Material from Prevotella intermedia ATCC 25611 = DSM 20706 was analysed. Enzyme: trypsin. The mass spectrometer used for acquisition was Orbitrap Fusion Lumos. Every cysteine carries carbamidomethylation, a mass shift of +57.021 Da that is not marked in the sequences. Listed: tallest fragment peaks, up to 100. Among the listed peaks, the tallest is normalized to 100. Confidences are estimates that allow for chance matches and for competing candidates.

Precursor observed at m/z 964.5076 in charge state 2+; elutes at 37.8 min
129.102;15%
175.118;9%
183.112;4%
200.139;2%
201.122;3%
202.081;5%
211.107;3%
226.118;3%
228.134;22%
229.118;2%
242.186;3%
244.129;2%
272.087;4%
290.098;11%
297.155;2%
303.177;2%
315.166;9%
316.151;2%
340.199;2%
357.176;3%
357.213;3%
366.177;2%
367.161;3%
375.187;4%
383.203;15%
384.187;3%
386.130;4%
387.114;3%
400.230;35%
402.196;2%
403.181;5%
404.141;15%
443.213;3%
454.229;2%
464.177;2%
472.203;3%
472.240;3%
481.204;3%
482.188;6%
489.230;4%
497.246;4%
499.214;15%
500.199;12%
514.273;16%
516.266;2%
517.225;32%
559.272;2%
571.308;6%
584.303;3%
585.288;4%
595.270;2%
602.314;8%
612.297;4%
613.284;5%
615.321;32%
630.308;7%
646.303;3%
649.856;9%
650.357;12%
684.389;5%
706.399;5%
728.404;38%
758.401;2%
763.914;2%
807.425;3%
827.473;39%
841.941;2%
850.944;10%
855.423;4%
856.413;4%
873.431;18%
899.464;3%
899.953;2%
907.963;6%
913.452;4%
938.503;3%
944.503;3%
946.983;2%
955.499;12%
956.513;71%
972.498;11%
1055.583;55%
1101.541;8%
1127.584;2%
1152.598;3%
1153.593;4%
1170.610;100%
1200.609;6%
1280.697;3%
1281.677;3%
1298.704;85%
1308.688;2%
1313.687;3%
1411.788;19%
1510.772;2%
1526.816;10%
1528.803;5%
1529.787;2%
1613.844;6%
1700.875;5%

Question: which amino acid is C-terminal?
It is arginine (R).

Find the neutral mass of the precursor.
Take the m/z, subtract 1.00728, multiply what remains by 2, and you get 1927.001 Da.

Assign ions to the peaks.
y1 +R = 175.12, y3 +GA = 303.18, y4 +P = 400.23, y5 +N = 514.27, y6 +T = 615.32, y7 +I = 728.40, y8 +V = 827.47, y9 +E = 956.51, y10 +V = 1055.58, y11 +D = 1170.61, y12 +K = 1298.70, y12(2+) = 649.86, y13 +I = 1411.79, y13(2+) = 706.40, y14 +D = 1526.82, y14(2+) = 763.91, y15 +S = 1613.84, y15(2+) = 807.43, y16 +S = 1700.88, y16(2+) = 850.94, y17(2+) +N = 907.96, b2 +LN = 228.13, b3 +S = 315.17, b4 +S = 402.20, b5 +D = 517.23, b6 +I = 630.31, b7 +K = 758.40, b8 +D = 873.43, b9 +V = 972.50, b10 +E = 1101.54, b11 +V = 1200.61, b12 +I = 1313.69, y4-NH3 = 383.20, y5-NH3 = 497.25, y9-H2O = 938.50, y11-H2O = 1152.60, y11-NH3 = 1153.59, y12-H2O = 1280.70, y12-NH3 = 1281.68, b2-NH3 = 211.11, b3-H2O = 297.16, b4-H2O = 384.19, b5-H2O = 499.21, b5-NH3 = 500.20, b6-H2O = 612.30, b6-NH3 = 613.28, b8-H2O = 855.42, b14-H2O = 1510.77, a2 = 200.14, a5 = 489.23, a6 = 602.31, a9 = 944.50, precursor-H2O(2+) = 955.50, int(DI-CO) = 201.12, int(NS) = 202.08, int(PGA) = 226.12, int(DI) = 229.12, int(IK) = 242.19, int(KD) = 244.13, int(SSD-H2O) = 272.09, int(SSD) = 290.10, int(SDI) = 316.15, int(DIK) = 357.21, int(SSDI) = 403.18, int(NSSD) = 404.14, int(DVEV) = 443.21, int(DIKD) = 472.24, y12(2+) 13C = 650.36

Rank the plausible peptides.
LNSSDIKDVEVITNPGAR (very strong, 99%)

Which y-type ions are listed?
y1, y3, y4, y5, y6, y7, y8, y9, y10, y11, y12, y13, y14, y15, y16 and y17.